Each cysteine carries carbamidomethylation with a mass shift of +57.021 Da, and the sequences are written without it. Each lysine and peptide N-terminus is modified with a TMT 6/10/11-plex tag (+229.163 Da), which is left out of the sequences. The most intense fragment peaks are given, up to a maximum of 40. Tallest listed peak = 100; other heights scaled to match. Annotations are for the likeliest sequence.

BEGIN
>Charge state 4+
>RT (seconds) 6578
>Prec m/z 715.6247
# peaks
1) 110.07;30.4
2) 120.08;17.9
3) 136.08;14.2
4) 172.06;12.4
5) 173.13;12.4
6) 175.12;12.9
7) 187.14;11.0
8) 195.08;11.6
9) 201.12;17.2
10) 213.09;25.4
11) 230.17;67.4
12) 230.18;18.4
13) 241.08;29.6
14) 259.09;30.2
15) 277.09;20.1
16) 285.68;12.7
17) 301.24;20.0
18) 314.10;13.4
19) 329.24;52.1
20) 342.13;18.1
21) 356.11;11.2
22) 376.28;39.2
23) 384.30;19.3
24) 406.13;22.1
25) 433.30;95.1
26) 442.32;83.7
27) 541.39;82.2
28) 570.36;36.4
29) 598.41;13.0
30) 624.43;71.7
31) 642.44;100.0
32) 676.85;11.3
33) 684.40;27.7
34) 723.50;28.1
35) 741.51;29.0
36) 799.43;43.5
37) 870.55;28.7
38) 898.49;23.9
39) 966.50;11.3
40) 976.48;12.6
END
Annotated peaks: y1 376.28 | y2 433.30 | y3 570.36 | y3++ 285.68 | y4 684.40 | y5 799.43 | y6 898.49 | b1 329.24 | b2 442.32 | b3 541.39 | b4 642.44 | b5 741.51 | b6 870.55 | b4-H2O 624.43 | b5-H2O 723.50 | a1 301.24 | int VT-CO 173.13 | int VT 201.12 | int EE-H2O 241.08 | int EE 259.09 | int M[Oxidation]E 277.09 | int M[Oxidation]EE 406.13 | imm(H) 110.07 | whole tag 230.17
Sequences that fit:
#1 VLVTVEEDDTIM[Oxidation]EELVDNHGK [0.99]
Calculated mass: 2858.4625 Da
Mass error: +2.5 ppm
Share of listed intensity explained: 81%
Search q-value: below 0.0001
Source protein: N-acetylneuraminate-9-phosphate synthase (NANS, Q9NR45)
Species: Homo sapiens
Measured neutral mass: 2858.470 Da
Order taken from the database: E7-L15

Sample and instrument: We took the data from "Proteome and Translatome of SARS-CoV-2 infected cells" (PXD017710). This sample is of Homo sapiens origin. Sample details: run type: fraction series; material: cells; fraction: 2. Digested with trypsin. Instrument: Q Exactive HF (fragmentation by HCD).